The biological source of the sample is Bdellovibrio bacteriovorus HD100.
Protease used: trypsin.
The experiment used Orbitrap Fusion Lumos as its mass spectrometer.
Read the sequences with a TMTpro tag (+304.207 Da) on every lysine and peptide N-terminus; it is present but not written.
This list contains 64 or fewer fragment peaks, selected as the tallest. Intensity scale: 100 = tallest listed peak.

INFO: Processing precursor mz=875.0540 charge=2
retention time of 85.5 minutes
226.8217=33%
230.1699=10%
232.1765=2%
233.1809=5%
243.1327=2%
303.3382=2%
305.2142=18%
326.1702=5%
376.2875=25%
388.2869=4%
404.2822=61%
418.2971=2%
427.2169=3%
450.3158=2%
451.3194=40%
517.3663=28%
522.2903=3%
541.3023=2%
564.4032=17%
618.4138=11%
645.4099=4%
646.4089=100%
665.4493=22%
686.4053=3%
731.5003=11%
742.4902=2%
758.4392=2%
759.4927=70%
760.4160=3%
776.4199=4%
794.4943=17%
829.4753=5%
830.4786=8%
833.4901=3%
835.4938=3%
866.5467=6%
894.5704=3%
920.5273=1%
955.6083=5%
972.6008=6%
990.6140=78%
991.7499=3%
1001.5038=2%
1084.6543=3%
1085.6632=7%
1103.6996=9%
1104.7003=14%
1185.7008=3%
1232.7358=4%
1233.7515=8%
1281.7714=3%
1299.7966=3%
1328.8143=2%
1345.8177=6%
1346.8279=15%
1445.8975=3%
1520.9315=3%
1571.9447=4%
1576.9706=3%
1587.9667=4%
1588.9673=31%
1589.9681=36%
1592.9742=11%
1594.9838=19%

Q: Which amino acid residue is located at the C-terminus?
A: K, that is, lysine.

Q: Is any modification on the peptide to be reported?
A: No modification to report.

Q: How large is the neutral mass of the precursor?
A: The calculation (m/z − 1.00728) × 2 returns 1748.093 Da.

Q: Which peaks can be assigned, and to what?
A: 243.13 (internal LE); 305.21 (tag ion); 326.17 (internal PVE); 376.29 (a(1)); 404.28 (b(1)); 427.22 (internal PVET); 451.32 (y(1)); 517.37 (b(2)); 564.40 (y(2)); 618.41 (a(3)); 646.41 (b(3)); 665.45 (y(3)); 731.50 (a(4)); 759.49 (b(4)); 794.49 (y(4)); 866.55 (precursor-NH3^2); 955.61 (b(6)); 972.60 (y(6)-H2O); 990.61 (y(6)); 1084.65 (b(7)); 1103.70 (y(7)); 1185.70 (b(8)); 1232.74 (y(8)); 1345.82 (y(9))

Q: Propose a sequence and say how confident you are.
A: VLEIPVETLK
Match confidence: very high, 99%
Close rivals: n/a

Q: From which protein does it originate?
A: Putative regulatory protein (Bd2879, Q6MJA2), residues 75 to 84.

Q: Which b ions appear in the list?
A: b1, b2, b3, b4, b6, b7 and b8.

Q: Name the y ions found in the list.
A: y1, y2, y3, y4, y6, y7, y8 and y9.